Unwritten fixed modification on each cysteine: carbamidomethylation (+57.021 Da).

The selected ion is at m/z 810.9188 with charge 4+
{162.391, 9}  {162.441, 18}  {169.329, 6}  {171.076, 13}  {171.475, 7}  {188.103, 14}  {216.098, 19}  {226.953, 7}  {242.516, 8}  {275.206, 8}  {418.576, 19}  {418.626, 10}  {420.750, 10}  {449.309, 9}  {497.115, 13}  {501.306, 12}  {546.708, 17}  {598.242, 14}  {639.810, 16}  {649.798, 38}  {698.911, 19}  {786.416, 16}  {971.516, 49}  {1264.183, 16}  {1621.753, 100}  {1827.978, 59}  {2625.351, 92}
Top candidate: NTDGQVVTELNEITTNDKPKAEDVKPEKK
Conf.: 60%
Precursor neutral mass: 3239.646 Da
Annotation: y2 275.206, y4 501.306, y12^2 698.911, y16 1827.978, y22^2 1264.183, b2 216.098, b6-NH3 598.242, a2 188.103

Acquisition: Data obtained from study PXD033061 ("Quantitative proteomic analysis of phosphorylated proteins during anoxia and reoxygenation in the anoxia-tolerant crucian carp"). The sample was obtained from Carassius carassius. Sample details: material: brain; extract: phosphopeptides (TiO2 enrichment). Enzyme used for proteolysis: trypsin. MS instrument: Q Exactive.